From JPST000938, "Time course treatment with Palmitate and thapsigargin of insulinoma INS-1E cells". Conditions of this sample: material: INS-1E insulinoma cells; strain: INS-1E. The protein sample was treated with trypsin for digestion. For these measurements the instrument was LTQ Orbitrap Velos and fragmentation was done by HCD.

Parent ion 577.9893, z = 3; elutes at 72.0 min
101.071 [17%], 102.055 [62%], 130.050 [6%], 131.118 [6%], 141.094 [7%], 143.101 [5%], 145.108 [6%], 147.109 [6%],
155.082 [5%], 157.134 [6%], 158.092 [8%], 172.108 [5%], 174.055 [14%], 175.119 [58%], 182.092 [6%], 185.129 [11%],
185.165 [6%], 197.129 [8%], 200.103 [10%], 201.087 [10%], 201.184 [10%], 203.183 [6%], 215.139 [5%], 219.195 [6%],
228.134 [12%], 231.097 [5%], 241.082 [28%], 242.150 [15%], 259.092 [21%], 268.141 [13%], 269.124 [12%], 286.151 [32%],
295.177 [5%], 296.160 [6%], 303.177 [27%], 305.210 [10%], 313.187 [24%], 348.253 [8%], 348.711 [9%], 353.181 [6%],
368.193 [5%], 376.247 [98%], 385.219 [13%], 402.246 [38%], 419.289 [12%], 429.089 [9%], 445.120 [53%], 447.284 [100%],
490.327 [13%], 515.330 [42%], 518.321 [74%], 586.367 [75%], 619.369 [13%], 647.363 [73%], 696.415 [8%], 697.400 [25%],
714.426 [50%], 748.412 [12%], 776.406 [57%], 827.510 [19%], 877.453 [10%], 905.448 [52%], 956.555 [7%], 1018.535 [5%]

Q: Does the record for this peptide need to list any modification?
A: Yes. Mods: an iTRAQ 8-plex tag on the N-terminus.

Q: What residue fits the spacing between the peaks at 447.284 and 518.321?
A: The difference is 71.037, which corresponds to alanine (A), residue mass 71.037.

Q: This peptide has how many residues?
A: 13 amino acid residues.

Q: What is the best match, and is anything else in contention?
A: [iTRAQ8plex]-AAAEEELQALVQR
Est. probability: 99%

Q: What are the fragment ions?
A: Imm-Q at 101.071, Imm-E at 102.055, AL-CO internal at 157.134, y1-NH3 at 158.092, QA-CO internal at 172.108, y1 at 175.119, AL internal at 185.129, QA internal at 200.103, AE internal at 201.087, VQ internal at 228.134, EE-CO internal at 231.097, EE-H2O internal at 241.082, LQ internal at 242.150, EE internal at 259.092, y2-NH3 at 286.151, y2 at 303.177, tag ion at 305.210, LQA internal at 313.187, a1 at 348.253, b1 at 376.247, y3-NH3 at 385.219, y3 at 402.246, a2 at 419.289, b2 at 447.284, a3 at 490.327, y4 at 515.330, b3 at 518.321, y5 at 586.367, a4 at 619.369, b4 at 647.363, y6-NH3 at 697.400, y6 at 714.426, a5 at 748.412, b5 at 776.406, y7 at 827.510, a6 at 877.453, b6 at 905.448, y8 at 956.555, b7 at 1018.535

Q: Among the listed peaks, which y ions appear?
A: y1, y2, y3, y4, y5, y6, y7 and y8.

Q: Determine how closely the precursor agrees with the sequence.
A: The calculated m/z is 577.9896, so the error is -0.5 ppm.